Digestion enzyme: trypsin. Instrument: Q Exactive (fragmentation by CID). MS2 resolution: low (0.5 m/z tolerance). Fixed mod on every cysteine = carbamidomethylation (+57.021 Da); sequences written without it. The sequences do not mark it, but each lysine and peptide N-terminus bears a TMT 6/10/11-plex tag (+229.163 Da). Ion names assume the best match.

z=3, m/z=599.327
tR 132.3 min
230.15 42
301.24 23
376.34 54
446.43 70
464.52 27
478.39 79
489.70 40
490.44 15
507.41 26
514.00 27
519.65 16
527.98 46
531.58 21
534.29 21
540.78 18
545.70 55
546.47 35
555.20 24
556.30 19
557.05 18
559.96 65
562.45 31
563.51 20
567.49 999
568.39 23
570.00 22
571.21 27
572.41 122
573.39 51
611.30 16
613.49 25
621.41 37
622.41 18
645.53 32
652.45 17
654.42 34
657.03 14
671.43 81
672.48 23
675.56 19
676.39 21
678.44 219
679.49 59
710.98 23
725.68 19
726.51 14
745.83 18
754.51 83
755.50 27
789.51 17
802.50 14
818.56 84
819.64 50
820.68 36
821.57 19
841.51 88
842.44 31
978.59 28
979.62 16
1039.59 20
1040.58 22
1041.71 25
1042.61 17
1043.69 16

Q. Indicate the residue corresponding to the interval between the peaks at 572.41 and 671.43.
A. The gap is 99.02, which matches valine (V), residue mass 99.07.

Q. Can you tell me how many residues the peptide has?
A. A total of 12 residues.

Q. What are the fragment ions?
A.
m/z 376.34: y(1)
m/z 478.39: b(7)++
m/z 507.41: y(2)
m/z 559.96: b(8)++
m/z 572.41: b(4)
m/z 573.39: b(4) isotope
m/z 621.41: y(3)
m/z 622.41: y(3) isotope
m/z 645.53: b(10)++
m/z 671.43: b(5)
m/z 672.48: b(5) isotope
m/z 678.44: y(4)
m/z 679.49: y(4) isotope
m/z 710.98: b(11)++
m/z 818.56: b(6)
m/z 819.64: b(6) isotope
m/z 841.51: y(5)
m/z 842.44: y(5) isotope
m/z 978.59: y(6)
m/z 979.62: y(6) isotope

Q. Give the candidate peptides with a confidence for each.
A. LTGAVM(+15.99)HYGNMK
Assignment confidence: almost certain, 99%

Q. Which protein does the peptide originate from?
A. Myosin-2 (Myh2, G3UW82), residues 355 to 366; it is shared, with other genes numbering 5.